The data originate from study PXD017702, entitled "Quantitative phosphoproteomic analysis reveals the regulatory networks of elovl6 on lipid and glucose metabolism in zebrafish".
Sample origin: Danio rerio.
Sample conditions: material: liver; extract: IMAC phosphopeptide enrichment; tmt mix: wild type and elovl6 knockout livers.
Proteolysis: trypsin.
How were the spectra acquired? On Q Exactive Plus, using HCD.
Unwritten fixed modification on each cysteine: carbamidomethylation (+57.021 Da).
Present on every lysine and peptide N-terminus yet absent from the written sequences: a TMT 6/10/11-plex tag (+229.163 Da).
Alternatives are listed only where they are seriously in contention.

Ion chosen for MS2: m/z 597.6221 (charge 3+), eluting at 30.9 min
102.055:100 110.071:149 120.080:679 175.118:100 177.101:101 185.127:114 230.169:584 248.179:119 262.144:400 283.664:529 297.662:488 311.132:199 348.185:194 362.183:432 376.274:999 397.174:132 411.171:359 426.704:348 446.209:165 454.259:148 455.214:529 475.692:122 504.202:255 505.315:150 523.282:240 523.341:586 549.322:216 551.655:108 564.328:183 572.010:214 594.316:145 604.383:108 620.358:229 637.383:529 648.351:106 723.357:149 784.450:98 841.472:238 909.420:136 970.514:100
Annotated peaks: 376.274 y1, 120.080 immonium F, 523.341 y2, 230.169 whole tag, 455.214 b7-H3PO4++, 637.383 y3, 297.662 b4-H3PO4++, 362.183 b5-H3PO4++, 262.144 b3-H3PO4++, 411.171 b5++, 426.704 b6-H3PO4++, 504.202 b7++, 523.282 b3-H3PO4, 841.472 y5, 620.358 y3-NH3, 311.132 b3++, 110.071 immonium H, 723.357 b5-H3PO4, 454.259 b2, 594.316 b4-H3PO4, 909.420 b7-H3PO4, 475.692 b6++, 102.055 immonium E, 970.514 y6, 784.450 y4
Match: SHS(ph)AEEGFNFK - toss-up, 50%; else S(ph)HSAEEGFNFK - toss-up, 50%
These differ only in where the modification sits.
Species: Danio rerio | Neutral mass: 1789.844 Da